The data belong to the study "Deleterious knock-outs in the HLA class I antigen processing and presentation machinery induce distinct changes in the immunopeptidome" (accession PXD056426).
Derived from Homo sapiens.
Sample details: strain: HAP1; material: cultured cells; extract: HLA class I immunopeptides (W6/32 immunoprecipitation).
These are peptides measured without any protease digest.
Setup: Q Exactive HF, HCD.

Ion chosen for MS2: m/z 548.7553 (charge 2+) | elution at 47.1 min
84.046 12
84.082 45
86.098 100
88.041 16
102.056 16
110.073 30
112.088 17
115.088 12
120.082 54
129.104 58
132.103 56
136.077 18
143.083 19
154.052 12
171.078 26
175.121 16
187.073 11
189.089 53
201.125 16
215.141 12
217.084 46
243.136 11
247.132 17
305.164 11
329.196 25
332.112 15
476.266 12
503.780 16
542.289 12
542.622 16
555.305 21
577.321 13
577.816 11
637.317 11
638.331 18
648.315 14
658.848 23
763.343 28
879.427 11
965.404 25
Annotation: 86.098: immonium L/I | 132.103: y1 | 120.082: immonium F | 763.343: b7 | 965.404: b9 | 112.088: immonium R-NH3 | 247.132: y2 | 102.056: immonium E | 88.041: immonium D | 648.315: b6 | 84.046: immonium E-H2O
Call: REFGSADSDL
Posterior probability: 90%
Elemental formula: C45H69N13O19
Precursor mass error: +11.6 ppm
Explained intensity: 37%
Bonds covered: 4 of 9
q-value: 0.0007
Source protein: U3 small nucleolar RNA-associated protein 6 homolog (UTP6, Q9NYH9)
Protein positions: 538-547
Species: Homo sapiens
Precursor neutral mass: 1095.496 Da
Order not fixed by the main ion series: R1-A6